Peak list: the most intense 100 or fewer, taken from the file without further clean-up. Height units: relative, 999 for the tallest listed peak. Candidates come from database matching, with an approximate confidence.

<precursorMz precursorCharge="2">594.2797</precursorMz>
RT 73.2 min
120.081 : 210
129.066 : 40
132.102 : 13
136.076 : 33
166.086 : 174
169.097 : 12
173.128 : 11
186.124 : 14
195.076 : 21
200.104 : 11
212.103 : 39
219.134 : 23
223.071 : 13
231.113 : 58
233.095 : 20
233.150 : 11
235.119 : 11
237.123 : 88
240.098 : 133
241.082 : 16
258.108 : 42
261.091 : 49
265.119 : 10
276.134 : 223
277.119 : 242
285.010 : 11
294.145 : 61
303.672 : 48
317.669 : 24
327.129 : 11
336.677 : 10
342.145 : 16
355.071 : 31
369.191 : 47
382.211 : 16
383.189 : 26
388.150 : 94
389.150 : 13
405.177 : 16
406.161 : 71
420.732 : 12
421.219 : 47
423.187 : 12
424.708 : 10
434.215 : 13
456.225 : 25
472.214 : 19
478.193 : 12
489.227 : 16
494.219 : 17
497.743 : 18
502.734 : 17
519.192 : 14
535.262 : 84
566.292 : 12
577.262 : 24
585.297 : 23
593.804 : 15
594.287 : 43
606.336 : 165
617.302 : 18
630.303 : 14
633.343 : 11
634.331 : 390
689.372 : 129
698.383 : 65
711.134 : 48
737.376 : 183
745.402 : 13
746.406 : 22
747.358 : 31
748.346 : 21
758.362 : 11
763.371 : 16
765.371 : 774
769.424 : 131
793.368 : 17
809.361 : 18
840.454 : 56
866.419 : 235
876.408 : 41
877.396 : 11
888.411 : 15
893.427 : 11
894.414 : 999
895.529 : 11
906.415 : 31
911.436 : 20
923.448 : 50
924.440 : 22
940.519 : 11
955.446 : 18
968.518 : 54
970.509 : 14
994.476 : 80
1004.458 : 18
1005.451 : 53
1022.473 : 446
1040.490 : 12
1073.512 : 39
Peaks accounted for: 120.08 = Imm-F, 136.08 = Imm-Y, 166.09 = y1, 233.10 = int. ME-CO, 237.12 = a2, 240.10 = int. EQ-H2O, 258.11 = int. EQ, 261.09 = int. ME, 265.12 = b2, 276.13 = y2-H2O, 277.12 = y2-NH3, 294.15 = y2, 317.67 = b5++, 383.19 = b6++, 389.15 = int. MEQ, 405.18 = y3-H2O, 406.16 = y3-NH3, 421.22 = b3, 423.19 = y3, 434.22 = int. YRN, 502.73 = b8-H2O++, 535.26 = b4, 606.34 = a5, 617.30 = b5-NH3, 634.33 = b5, 737.38 = a6, 747.36 = b6-H2O, 748.35 = b6-NH3, 765.37 = b6, 866.42 = a7, 876.41 = b7-H2O, 894.41 = b7, 906.42 = y7-NH3, 923.45 = y7, 994.48 = a8, 1004.46 = b8-H2O, 1005.45 = b8-NH3, 1022.47 = b8
Best hit: TYRNVMEQF [almost certain, 99%]
Chemical formula: C52H78N14O16S; Calculated mass: 1186.5441 Da; Protein match: BAR/IMD domain-containing adapter protein 2-like 1 (BAIAP2L1, Q9UHR4); Precursor neutral mass: 1186.545 Da; Residues whose order the peaks leave open: T1-Y2

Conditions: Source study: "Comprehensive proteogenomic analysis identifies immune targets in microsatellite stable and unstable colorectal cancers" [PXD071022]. Organism: Homo sapiens. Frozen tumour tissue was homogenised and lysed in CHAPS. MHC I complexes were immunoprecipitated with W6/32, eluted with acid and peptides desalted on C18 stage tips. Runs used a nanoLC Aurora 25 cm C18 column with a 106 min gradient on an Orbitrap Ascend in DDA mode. Experimental condition: material: primary tumor tissue (large intestine); clinical group: colorectal adenocarcinoma; extract: HLA class I peptides (W6/32 immunoprecipitation). The peptides were analyzed without enzymatic digestion. For these measurements the instrument was Orbitrap Ascend.